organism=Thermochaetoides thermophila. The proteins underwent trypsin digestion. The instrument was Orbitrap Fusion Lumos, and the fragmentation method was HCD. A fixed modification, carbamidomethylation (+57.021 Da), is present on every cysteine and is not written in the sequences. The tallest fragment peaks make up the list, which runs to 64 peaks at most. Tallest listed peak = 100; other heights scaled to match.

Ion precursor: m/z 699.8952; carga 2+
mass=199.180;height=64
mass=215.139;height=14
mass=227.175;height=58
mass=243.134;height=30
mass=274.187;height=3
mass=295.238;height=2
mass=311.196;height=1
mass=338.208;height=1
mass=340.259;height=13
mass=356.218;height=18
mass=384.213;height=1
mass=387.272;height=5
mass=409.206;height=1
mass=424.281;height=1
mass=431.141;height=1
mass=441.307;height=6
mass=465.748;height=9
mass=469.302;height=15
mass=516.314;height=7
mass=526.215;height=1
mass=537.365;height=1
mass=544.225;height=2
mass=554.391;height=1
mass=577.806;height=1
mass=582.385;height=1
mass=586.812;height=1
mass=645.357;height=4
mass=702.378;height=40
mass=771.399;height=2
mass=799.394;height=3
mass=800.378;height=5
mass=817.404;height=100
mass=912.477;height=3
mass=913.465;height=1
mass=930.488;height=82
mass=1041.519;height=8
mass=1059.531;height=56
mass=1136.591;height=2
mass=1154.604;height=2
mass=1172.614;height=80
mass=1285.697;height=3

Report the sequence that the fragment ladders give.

The precursor, m/z 699.8952 with charge state 2+, has neutral mass 1397.776 Da.

y ladder, read from the C-terminal end, beginning with water plus a proton (19.018):
y2 274.187: +255.169 = possibly R + V (order not shown)
y3 387.272: +113.085 = L/I
y4 516.314: +129.042 = E
y5 645.357: +129.043 = E
y6 702.378: +57.021 = G
y7 817.404: +115.026 = a gap consistent with D
y8 930.488: +113.084 = L/I
y9 1059.531: +129.043 = E
y10 1172.614: +113.083 = L/I
y11 1285.697: +113.083 = L/I
Remainder from the last y ion to MH+: 113.09 = L/I

From the N-terminus, the b series, with one proton (1.007) as its origin:
b2 227.175: +226.168 = a gap consistent with L/I + L/I
b3 340.259: +113.084 = L/I
b4 469.302: +129.043 = E
b5 582.385: +113.083 = L/I

Combined: LLLEL{115.026}GEEL{255.169}. These steps give only the mass of each gap. I and L are not distinguished.

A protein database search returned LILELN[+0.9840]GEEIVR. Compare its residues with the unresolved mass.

N[+0.9840] weighs 115.027, for the gap of 115.026.
VR weighs 255.170, for the gap of 255.169.
Peptide mass: 1397.777 Da (calculated).

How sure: 99%
Fragment ions: a2 (199.180), internal LE-CO (215.139), b2 (227.175), internal LE (243.134), y2 (274.187), internal ILE-H2O (338.208), b3 (340.259), internal ILE (356.218), y3 (387.272), y7 2+ (409.206), internal N[+0.9840]GEE (431.141), a4 (441.307), y8 2+ (465.748), b4 (469.302), y4 (516.314), a5 (554.391), y10-H2O 2+ (577.806), b5 (582.385), y10 2+ (586.812), y5 (645.357), y6 (702.378), y7-H2O (799.394), y7-NH3 (800.378), y7 (817.404), y8-H2O (912.477), y8-NH3 (913.465), y8 (930.488), y9-H2O (1041.519), y9 (1059.531), y10-H2O (1154.604), y10 (1172.614), y11 (1285.697)